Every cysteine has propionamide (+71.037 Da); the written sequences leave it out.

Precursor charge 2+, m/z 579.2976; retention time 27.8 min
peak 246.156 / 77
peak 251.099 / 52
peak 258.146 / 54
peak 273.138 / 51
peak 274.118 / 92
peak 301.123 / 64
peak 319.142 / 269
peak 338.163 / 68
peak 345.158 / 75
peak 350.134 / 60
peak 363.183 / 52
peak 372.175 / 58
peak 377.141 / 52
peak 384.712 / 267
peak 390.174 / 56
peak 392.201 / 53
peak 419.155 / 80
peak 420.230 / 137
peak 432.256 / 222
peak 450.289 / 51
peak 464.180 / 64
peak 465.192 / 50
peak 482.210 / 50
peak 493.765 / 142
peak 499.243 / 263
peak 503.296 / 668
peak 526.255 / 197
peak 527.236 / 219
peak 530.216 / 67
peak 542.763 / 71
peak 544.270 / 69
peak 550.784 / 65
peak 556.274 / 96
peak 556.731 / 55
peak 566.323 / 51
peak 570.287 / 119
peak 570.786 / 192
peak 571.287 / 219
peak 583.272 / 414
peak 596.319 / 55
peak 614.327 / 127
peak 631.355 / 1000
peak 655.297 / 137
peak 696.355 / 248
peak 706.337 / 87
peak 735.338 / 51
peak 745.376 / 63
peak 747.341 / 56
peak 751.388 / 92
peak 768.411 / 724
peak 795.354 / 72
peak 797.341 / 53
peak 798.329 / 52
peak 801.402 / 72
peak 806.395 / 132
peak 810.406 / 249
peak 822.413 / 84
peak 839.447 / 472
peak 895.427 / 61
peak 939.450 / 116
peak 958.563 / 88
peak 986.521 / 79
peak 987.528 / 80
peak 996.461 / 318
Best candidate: GNFAHQASVAR
Chance of being right: 99%
Mods: none | Calculated mass: 1156.5738 Da | Precursor error: +5.9 ppm | Bonds covered: 8 of 10 | Protein: Tripeptidyl-peptidase 1 (TPP1, O14773) | Taxon: Homo sapiens | Neutral mass: 1156.581 Da | Termini: one end was not made by the enzyme | Residues whose order the peaks leave open: S8-V9, A10-R11
What each peak is: y2 = 246.156 | internal ASV = 258.146 | b3 = 319.142 | y7 2+ = 384.712 | b4 = 390.174 | y8 2+ = 420.230 | y4 = 432.256 | y9 2+ = 493.765 | a5 = 499.243 | y5 = 503.296 | b5 = 527.236 | y10 2+ = 550.784 | precursor-H2O 2+ = 570.287 | precursor-NH3 2+ = 570.786 | precursor-NH3 2+ isotope = 571.287 | y6-NH3 = 614.327 | y6 = 631.355 | b6 = 655.297 | y7-NH3 = 751.388 | y7 = 768.411 | b8-H2O = 795.354 | y8-NH3 = 822.413 | y8 = 839.447 | y9 = 986.521 | y9 isotope = 987.528

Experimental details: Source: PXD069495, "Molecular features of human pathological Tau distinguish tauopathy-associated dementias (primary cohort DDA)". Sample: Homo sapiens. Recorded for this sample: material: cerebral cortex; clinical group: chronic traumatic encephalopathy; extract: sarkosyl-insoluble fraction. Proteolysis was carried out with trypsin. Mass spectrometer: timsTOF Pro.